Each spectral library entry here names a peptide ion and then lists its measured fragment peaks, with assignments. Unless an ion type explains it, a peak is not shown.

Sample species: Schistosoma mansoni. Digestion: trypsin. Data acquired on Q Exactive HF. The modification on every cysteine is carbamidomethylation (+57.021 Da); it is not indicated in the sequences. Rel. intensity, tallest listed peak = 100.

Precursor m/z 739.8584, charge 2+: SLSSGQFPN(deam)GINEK
120.081/6 <Imm-F>
129.102/6 <y1-18>
147.113/6 <y1>
173.128/48 <a2>
175.071/4 <internal SS>
186.087/5 <internal GQ>
201.123/13 <b2>
273.120/6 <internal SGQ>
288.154/4 <b3>
390.199/18 <y3>
560.304/23 <y5>
675.333/20 <y6>
754.368/26 <y7-18>
772.380/100 <y7>
919.452/10 <y8>
1104.531/10 <y10>
Posterior probability: 99%

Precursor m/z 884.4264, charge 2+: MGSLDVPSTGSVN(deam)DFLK
129.102/9 <y1-18>
130.086/3 <y1-17>
147.113/5 <y1>
258.091/5 <b3-18>
276.102/4 <b3>
316.150/5 <internal SLD>
373.172/5 <internal GSLD>
407.265/4 <y3>
486.204/6 <b5-18>
504.215/6 <b5>
522.294/11 <y4>
637.321/34 <y5>
736.388/7 <y6>
823.416/8 <y7>
1147.576/10 <y11-18>
1165.568/100 <y11>
1264.635/9 <y12>
Posterior probability: 99%

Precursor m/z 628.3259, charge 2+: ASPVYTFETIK
120.081/11 <Imm-F>
129.102/7 <y1-18>
130.086/5 <y1-17>
136.075/8 <Imm-Y>
147.112/10 <y1>
159.076/7 <b2>
238.119/1 <b3-18>
256.129/1 <b3>
260.196/2 <y2>
360.154/3 <internal TFE-18>
360.192/3 <internal PVY>
361.244/7 <y3>
378.167/3 <internal TFE>
461.238/2 <internal PVYT>
479.211/2 <internal TFET>
490.286/4 <y4>
541.229/2 <internal YTFE>
637.354/10 <y5>
737.351/6 <internal PVYTFE>
738.403/22 <y6>
883.459/6 <y7-18>
901.464/100 <y7>
1000.533/32 <y8>
1097.588/8 <y9>
Posterior probability: 90%